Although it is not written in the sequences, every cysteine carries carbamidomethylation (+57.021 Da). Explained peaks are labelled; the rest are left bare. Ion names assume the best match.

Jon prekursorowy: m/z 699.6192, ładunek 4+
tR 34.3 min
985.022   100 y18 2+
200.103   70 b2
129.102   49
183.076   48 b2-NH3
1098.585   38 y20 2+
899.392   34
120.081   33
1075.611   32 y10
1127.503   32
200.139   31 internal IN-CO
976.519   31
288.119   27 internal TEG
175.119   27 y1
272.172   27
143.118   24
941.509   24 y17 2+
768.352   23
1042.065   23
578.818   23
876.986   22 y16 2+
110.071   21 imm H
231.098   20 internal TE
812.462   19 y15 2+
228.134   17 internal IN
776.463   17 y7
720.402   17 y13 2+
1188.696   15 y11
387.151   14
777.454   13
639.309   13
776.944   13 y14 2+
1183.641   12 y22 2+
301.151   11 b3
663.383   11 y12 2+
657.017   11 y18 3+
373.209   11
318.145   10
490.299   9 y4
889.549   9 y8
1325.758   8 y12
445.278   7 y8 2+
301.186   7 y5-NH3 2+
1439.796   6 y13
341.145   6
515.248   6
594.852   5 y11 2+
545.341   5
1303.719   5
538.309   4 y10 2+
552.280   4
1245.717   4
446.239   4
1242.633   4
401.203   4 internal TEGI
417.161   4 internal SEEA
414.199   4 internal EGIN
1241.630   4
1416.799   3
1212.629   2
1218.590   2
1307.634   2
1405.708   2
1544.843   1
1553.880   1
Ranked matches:
  AQTEGINISEEALNHLGEIGTKTTLR (0.99)
Mods: none
Calculated monoisotopic mass: 2794.4461 Da
Mass error: +0.6 ppm
Intensity explained: 62%
Bond coverage: 17 of 25
Protein match: RuvB-like 1 (RUVBL1, Q9Y265)
Residues: 379-404
Organism: Homo sapiens
Neutral mass: 2794.448 Da

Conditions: The sample was obtained from Homo sapiens. The study asks how cells balance plasma membrane budding and late endosome fusion in extracellular vesicle release, following up a CRISPRa screen that identified MARCKSL1 as a regulator of CD63 surface display. These runs are gel bands from TurboID proximity biotinylation pull-downs used to find MARCKSL1 interaction partners in human cells. The proteins underwent trypsin digestion. The fragments were produced by HCD.